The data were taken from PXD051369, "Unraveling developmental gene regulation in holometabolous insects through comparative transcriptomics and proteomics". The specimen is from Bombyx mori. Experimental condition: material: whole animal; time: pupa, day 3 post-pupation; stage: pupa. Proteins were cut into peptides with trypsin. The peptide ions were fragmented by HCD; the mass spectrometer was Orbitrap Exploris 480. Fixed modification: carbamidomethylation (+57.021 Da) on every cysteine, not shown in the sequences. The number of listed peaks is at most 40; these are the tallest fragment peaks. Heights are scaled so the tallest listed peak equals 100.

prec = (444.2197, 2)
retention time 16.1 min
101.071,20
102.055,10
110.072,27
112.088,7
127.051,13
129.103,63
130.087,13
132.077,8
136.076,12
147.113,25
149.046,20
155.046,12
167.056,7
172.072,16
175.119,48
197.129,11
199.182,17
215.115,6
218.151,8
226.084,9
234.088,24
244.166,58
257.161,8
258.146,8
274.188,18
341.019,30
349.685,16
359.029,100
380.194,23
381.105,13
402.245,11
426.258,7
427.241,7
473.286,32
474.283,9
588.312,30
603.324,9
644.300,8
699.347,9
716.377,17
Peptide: GNQDAQVR
Confidence: 0.99
Alternatives: none
Modified residues: none; Explained intensity: 31%; Bond coverage: 6 of 7; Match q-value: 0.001; Source protein: GILT-like protein 1 (A0A8R2AFX7); Precursor neutral mass: 886.425 Da
What each peak is: 101.07 (imm(Q)), 112.09 (imm(R-NH3)), 155.05 (b2-NH3), 172.07 (b2), 175.12 (y1), 257.16 (y2-NH3), 274.19 (y2), 349.69 (y6-H2O++), 402.25 (y3), 473.29 (y4), 588.31 (y5), 699.35 (y6-NH3), 716.38 (y6)